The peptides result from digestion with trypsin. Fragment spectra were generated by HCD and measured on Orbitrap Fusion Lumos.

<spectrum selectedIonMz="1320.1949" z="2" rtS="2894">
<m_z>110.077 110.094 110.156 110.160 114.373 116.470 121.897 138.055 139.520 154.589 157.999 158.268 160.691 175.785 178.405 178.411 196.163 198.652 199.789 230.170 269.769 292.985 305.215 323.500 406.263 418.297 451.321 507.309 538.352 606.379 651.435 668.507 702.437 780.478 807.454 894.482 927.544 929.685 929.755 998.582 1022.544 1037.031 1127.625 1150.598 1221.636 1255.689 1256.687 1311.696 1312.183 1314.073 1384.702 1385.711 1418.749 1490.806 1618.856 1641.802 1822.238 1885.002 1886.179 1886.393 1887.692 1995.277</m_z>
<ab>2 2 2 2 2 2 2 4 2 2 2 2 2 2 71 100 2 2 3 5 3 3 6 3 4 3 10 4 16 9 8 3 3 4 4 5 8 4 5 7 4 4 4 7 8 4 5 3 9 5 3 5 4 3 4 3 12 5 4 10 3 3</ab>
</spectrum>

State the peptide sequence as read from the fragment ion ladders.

The 2+ precursor at m/z 1320.1949 corresponds to a neutral mass of 2638.375 Da.

Reading from the C-terminal end, the y series starts at water plus a proton (19.018):
y1 451.321: +432.303 = K(+304.21)
y2 538.352: +87.031 = S
y3 651.435: +113.083 = L/I
y4 780.478: +129.043 = E
y5 927.544: +147.066 = F
y6 998.582: +71.038 = A
y7 1127.625: +129.043 = E
y8 1255.689: +128.064 = Q
y9 1418.749: +163.060 = Y
MH+ - last y ion: 1220.63 = a gap that this step does not resolve

b series read N-terminus first; origin at a proton (1.007):
b1 406.263: +405.256 = T with the terminal +304.21
b2 507.309: +101.046 = T
b3 606.379: +99.070 = V
b5 807.454: +201.075 = possibly N + S
b6 894.482: +87.028 = S
b7 1022.544: +128.062 = Q
b8 1150.598: +128.054 = Q
b9 1221.636: +71.038 = A
b10 1384.702: +163.066 = Y
b12 1641.802: +257.100 = possibly A + W, or C(+57.02) + P, or E + Q

Putting the steps together: [TMTpro]-TTV(201.075 Da)SQQAYQEAFELSK[TMTpro]. This is not a full sequence. Each L may be isoleucine.

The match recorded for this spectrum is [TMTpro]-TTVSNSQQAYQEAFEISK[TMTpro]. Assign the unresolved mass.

SN weighs 201.075, for the gap of 201.075.
Whole peptide: calculated 2638.374 Da, measured 2638.375.

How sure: almost certain, 99%
Annotation: y1 451.321, y2 538.352, y3 651.435, y4 780.478, y5 927.544, y6 998.582, y7 1127.625, y8 1255.689, y9 1418.749, b1 406.263, b2 507.309, b3 606.379, b5 807.454, b6 894.482, b7 1022.544, b8 1150.598, b9 1221.636, b10 1384.702, b12 1641.802, cleaved tag 305.215, y8 M+1 1256.687, b10 M+1 1385.711